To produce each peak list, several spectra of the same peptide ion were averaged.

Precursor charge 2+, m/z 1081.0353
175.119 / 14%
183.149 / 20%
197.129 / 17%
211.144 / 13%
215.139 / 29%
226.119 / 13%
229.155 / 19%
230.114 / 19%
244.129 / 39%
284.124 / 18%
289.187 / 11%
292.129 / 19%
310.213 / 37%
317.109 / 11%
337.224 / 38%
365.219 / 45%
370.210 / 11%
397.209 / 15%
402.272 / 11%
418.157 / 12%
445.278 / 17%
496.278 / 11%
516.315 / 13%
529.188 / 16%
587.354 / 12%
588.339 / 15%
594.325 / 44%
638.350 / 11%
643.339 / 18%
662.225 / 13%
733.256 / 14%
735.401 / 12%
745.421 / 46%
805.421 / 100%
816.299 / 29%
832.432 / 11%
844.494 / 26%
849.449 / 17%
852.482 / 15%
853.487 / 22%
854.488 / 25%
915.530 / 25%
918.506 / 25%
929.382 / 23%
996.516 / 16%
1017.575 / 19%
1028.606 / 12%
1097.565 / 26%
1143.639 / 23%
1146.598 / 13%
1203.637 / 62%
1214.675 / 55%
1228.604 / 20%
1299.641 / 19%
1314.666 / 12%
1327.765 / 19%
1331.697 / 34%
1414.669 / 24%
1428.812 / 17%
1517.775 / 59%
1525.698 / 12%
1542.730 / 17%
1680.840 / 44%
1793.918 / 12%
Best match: LTIYQQDAMTFNFGELAAK 0.99
Modified residues: none
Formula: C98H149N23O30S
Intensity explained: 19%
Assignments: 289.19 y3 | 402.27 y4 | 588.34 y6 | 735.40 y7 | 849.45 y8 | 996.52 y9 | 1097.57 y10 | 1228.60 y11 | 1299.64 y12 | 1414.67 y13 | 1542.73 y14 | 215.14 b2 | 1525.70 y14-NH3 | 197.13 b2-H2O | 310.21 b3-H2O

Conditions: Sample from Escherichia coli. MS2 fragmentation method: HCD.